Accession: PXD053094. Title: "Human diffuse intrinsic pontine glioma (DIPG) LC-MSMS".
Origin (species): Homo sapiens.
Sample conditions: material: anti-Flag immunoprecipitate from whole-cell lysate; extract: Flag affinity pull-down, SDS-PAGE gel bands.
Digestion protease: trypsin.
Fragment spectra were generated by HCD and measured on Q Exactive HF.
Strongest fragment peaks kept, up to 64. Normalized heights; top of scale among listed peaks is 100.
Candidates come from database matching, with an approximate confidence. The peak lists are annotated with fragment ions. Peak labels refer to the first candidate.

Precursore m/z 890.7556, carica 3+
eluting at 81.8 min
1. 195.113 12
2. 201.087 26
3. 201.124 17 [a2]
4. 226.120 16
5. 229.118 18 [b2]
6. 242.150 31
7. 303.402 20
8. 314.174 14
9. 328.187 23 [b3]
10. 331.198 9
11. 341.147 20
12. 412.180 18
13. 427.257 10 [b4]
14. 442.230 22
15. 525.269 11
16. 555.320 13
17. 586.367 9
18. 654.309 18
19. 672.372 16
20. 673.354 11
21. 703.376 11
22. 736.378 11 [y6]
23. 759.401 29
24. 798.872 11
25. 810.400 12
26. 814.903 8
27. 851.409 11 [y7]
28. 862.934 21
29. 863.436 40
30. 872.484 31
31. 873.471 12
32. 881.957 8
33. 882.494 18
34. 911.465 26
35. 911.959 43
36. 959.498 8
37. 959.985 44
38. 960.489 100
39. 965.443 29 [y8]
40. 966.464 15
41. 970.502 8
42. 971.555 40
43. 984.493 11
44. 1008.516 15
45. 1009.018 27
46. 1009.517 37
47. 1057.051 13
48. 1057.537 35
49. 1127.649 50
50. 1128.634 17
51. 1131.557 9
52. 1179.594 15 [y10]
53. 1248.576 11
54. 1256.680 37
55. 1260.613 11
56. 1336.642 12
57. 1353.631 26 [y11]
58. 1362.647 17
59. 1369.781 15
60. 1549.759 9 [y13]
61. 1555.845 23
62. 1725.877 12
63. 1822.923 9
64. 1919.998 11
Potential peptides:
1) DLVVYENSSNPVC[+71.0371]TLNDTAQFNR	fairly confident
Modified residues: propionamide on C13
Formula: C113H176N32O41S
Monoisotopic mass: 2669.2391 Da
Intensity explained: 13%
Backbone bonds with an ion: 9 of 22
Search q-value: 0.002
Observed mass: 2669.245 Da
Order not shown by the fragments: D1-L2, Y5-N10, P11-V12, T14-L15, T18-R23